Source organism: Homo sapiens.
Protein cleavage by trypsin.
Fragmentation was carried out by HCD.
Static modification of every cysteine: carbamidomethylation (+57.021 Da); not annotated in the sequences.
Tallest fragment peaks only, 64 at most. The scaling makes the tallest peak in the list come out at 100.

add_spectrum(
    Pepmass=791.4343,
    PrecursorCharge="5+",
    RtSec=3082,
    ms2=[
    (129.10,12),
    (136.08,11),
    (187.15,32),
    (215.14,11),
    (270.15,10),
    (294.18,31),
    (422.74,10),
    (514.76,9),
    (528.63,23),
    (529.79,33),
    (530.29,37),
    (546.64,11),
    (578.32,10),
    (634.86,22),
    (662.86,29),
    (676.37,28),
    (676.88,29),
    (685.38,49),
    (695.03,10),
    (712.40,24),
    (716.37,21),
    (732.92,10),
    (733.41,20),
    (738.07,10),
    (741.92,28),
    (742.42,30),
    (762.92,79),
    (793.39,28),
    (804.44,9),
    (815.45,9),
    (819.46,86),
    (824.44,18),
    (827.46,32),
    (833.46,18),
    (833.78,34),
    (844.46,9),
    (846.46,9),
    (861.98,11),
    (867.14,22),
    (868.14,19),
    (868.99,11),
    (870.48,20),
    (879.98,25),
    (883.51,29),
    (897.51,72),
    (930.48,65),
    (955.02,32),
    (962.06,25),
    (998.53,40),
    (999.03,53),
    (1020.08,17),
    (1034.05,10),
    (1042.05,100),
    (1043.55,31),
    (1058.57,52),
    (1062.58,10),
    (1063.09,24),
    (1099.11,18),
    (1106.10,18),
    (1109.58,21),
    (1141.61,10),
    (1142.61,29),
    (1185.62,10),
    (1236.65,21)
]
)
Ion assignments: 662.86 [y12(2+)] | 712.40 [y13(2+)] | 762.92 [y14(2+)] | 819.46 [y15(2+)] | 546.64 [y15(3+)] | 868.99 [y16(2+)] | 897.51 [y17(2+)] | 955.02 [y18(2+)] | 998.53 [y19(2+)] | 1042.05 [y20(2+)] | 695.03 [y20(3+)] | 1185.62 [y23(2+)] | 824.44 [y24(3+)] | 844.46 [b7] | 422.74 [b7(2+)] | 1058.57 [b9] | 529.79 [b9(2+)] | 578.32 [b10(2+)] | 634.86 [b11(2+)] | 685.38 [b12(2+)] | 741.92 [b13(2+)] | 528.63 [b14(3+)] | 676.37 [b12-H2O(2+)] | 732.92 [b13-H2O(2+)] | 733.41 [b13-NH3(2+)] | 870.48 [b16-H2O(2+)] | 187.15 [LT-CO internal] | 215.14 [LT internal] | 136.08 [Y immonium] | 530.29 [b9(2+) 13C] | 676.88 [b12-H2O(2+) 13C] | 742.42 [b13(2+) 13C] | 999.03 [y19(2+) 13C]
Possible peptides:
1. KYRIPADVDPLTITSSLSSDGVLTVNGPRKQVSGPER [highly likely, 90%]
Molecular formula: C171H286N50O57; Error: +8.4 ppm; Share of listed intensity explained: 62%; Source protein: Alpha-crystallin B chain (CRYAB, P02511); Residues: 121-157; Order not shown by the fragments: K1-D7, V8-D9, S15-L17, N26-R37